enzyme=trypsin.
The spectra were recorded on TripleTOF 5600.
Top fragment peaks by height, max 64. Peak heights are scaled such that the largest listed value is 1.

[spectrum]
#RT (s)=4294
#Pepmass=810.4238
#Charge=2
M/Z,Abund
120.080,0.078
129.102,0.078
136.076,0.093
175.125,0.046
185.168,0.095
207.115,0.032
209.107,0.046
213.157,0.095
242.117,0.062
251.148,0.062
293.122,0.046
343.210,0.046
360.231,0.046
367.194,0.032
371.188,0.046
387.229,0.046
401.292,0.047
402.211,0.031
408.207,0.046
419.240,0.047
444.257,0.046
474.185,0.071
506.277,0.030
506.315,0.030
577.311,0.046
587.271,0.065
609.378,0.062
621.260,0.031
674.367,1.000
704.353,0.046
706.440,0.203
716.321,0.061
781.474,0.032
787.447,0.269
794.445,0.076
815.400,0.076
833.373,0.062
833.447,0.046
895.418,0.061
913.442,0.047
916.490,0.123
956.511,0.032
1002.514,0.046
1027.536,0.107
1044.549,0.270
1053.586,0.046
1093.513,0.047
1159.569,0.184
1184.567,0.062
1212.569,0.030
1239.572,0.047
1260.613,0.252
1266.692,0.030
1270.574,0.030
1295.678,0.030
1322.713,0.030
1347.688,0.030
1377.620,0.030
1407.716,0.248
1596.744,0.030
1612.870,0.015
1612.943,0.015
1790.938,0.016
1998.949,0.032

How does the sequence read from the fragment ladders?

At charge 2+, a precursor m/z of 810.4238 gives a neutral mass of 1618.833 Da.

The y ladder begins at 19.018 (water plus a proton) and is read from the C-terminus:
y ion 419.240: +400.222 = a stretch of undetermined residues
y ion 506.277: +87.037 = S
y ion 577.311: +71.034 = A
y ion 674.367: +97.056 = P
y ion 787.447: +113.080 = L/I
y ion 916.490: +129.043 = E
y ion 1044.549: +128.059 = Q
y ion 1159.569: +115.020 = D
y ion 1260.613: +101.044 = T
Beyond the last y ion, up to the whole peptide (MH+): 359.23 = a stretch of undetermined residues

The b ions, taken from the N-terminus, build up from a proton (1.007):
b2 213.157: +212.150 = perhaps L/I + V (order unknown)
b3 360.231: +147.074 = F
b ion 704.353: +344.122 = a stretch of undetermined residues

These singly charged ions give only part of the sequence: [212.150 Da]FTDQELPAS[400.222 Da]. L stands for leucine or isoleucine, which have the same mass.

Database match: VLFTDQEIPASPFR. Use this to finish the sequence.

212.150 Da is VL, whose residues add up to 212.152.
400.222 Da is PFR, whose residues add up to 400.222.
Its calculated mass is 1618.836 Da, and the precursor gives 1618.833.

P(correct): 0.99
Peak labels:
- 674.37: y6
- 1044.55: y9
- 787.45: y7
- 1260.61: y11
- 1407.72: y12
- 1159.57: y10
- 916.49: y8
- 1027.54: y9-NH3
- 185.17: a2
- 213.16: b2
- 120.08: imm(F)
- 815.40: b7-H2O
- 474.19: TDQE internal
- 1184.57: b11-NH3
- 419.24: y3
- 360.23: b3
- 577.31: y5
- 704.35: b6
- 402.21: y3-NH3
- 506.28: y4